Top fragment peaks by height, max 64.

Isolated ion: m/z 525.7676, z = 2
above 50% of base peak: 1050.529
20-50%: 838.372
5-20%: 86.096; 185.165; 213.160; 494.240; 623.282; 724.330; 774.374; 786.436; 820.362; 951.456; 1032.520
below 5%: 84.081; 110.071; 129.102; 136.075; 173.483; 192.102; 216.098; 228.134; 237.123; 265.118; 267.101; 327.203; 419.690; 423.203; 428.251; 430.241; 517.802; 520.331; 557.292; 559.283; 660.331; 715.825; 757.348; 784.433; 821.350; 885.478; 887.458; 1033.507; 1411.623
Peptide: VLNTEARTM(+15.99) (99%)
Modifications: oxidation on M9; Molecular formula: C42H75N13O16S; Calculated monoisotopic mass: 1049.5175 Da; Mass error: +3.0 ppm; Matched intensity: 82%; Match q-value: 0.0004; Protein: BOS complex subunit NCLN (NCLN, Q969V3); Location: 67-75; Organism: Homo sapiens
Annotation:
86.096: Imm-L/I
185.165: a2
213.160: b2
216.098: int(NT)
228.134: int(LN)
267.101: y2
327.203: b3
419.690: y7++
423.203: y3
428.251: b4
430.241: y4-CH4SO
494.240: y4
557.292: b5
559.283: y5-CH4SO
623.282: y5
660.331: y6-CH4SO
724.330: y6
774.374: y7-CH4SO
784.433: b7
820.362: y7-H2O
821.350: y7-NH3
838.372: y7
885.478: b8
887.458: y8-CH4SO
951.456: y8
1050.529: prec

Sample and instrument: The material is from Homo sapiens. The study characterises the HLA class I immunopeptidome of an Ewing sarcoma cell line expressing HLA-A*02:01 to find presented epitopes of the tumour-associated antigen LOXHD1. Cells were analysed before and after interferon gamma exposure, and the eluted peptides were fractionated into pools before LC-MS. Sample conditions: run type: fraction series; strain: SK-N-MC expressing HLA-A*02:01; material: cells; health: Ewing sarcoma; treatment: untreated; extract: HLA class I peptides (bb7.2 immunoprecipitation); fraction: 2. Note that the peptides were measured with no protease digestion. MS/MS acquired on Orbitrap Fusion.